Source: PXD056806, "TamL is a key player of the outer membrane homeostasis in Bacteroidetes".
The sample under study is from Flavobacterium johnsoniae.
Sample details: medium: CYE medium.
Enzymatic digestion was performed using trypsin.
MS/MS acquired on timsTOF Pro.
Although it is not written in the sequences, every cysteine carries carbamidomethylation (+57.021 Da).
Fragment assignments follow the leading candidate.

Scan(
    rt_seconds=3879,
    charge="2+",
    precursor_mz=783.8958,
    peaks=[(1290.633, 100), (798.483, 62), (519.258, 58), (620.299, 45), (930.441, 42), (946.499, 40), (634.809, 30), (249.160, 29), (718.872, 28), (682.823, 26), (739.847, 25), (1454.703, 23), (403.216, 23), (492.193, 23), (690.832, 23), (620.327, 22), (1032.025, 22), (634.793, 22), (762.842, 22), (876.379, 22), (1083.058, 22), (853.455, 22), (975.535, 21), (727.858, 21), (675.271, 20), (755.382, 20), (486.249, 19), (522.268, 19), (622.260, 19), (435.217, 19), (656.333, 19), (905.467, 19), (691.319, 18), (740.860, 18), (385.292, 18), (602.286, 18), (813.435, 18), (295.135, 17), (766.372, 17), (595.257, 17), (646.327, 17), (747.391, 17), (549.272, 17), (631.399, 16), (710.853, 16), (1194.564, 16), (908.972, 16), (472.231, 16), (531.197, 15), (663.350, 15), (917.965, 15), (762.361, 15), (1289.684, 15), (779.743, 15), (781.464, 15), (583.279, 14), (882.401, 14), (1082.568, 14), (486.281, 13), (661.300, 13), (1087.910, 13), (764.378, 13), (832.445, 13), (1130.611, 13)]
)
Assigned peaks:
1290.633,y12
519.258,y4
620.299,y5
930.441,b9-NH3
946.499,y8
249.160,a2
435.217,b4
602.286,y5-H2O
832.445,y7
ID: IYASGENLVTWADK (strong)
Calculated monoisotopic mass: 1565.7726 Da
Error: +2.9 ppm
Share of listed intensity explained: 26%
Cleavages seen: 6 of 13
Order not fixed by the main ion series: I1-Y2, A3-S4, G5-E6, L8-V9, W11-K14